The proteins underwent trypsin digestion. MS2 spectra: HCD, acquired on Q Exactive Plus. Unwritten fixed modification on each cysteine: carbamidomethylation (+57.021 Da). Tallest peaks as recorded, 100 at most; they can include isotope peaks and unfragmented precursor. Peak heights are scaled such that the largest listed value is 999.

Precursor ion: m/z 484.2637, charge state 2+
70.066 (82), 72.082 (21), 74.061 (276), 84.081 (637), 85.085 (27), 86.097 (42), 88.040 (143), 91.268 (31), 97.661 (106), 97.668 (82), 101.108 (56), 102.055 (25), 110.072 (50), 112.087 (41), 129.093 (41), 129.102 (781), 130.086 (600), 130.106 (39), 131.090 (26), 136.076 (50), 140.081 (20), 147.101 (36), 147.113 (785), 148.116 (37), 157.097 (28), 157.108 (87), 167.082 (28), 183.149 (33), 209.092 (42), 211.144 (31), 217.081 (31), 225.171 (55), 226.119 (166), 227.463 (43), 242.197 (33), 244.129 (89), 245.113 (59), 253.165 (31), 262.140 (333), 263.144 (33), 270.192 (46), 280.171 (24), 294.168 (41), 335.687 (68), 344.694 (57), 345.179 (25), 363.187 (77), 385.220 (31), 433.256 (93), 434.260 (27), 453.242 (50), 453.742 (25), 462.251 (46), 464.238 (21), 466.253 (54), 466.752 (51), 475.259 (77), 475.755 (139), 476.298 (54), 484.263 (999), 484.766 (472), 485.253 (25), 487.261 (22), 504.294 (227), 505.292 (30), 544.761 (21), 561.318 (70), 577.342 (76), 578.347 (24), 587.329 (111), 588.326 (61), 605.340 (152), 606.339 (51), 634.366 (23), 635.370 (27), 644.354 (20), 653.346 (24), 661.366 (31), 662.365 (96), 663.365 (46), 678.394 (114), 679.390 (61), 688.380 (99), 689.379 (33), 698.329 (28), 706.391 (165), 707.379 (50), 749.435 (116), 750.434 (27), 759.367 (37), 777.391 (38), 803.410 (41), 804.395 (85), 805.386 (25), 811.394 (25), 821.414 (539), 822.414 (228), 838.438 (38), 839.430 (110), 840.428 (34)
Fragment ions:
m/z 147.113: y1
m/z 262.140: y2
m/z 363.187: y3
m/z 464.238: y4
m/z 698.329: y6
m/z 270.192: b2
m/z 433.256: b3
m/z 504.294: b4
m/z 605.340: b5
m/z 706.391: b6
m/z 821.414: b7
m/z 129.102: y1-H2O
m/z 130.086: y1-NH3
m/z 244.129: y2-H2O
m/z 245.113: y2-NH3
m/z 345.179: y3-H2O
m/z 253.165: b2-NH3
m/z 487.261: b4-NH3
m/z 587.329: b5-H2O
m/z 294.168: b5-H2O^2
m/z 688.380: b6-H2O
m/z 344.694: b6-H2O^2
m/z 803.410: b7-H2O
m/z 804.395: b7-NH3
m/z 242.197: a2
m/z 476.298: a4
m/z 577.342: a5
m/z 678.394: a6
m/z 475.259: p-H2O^2
m/z 475.755: p-NH3^2
m/z 484.263: p^2
m/z 217.081: internal-TD
m/z 74.061: immonium T
m/z 84.081: immonium K-NH3
m/z 86.097: immonium L/I
m/z 88.040: immonium D
m/z 101.108: immonium K
m/z 112.087: immonium R-NH3
m/z 136.076: immonium Y
m/z 85.085: immonium K-NH3 isotope
m/z 130.106: y1-H2O isotope
m/z 131.090: y1-NH3 isotope
m/z 148.116: y1 isotope
m/z 263.144: y2 isotope
m/z 434.260: b3 isotope
m/z 484.766: p^2 isotope
m/z 578.347: a5 isotope
m/z 606.339: b5 isotope
m/z 689.379: b6-H2O isotope
m/z 822.414: b7 isotope
ID: RIYATTDK, probability 0.99
Modified residues: none
Calculated monoisotopic mass: 966.5134 Da
Matched intensity: 78%
Bonds covered: 6 of 7
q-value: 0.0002
Precursor neutral mass: 966.513 Da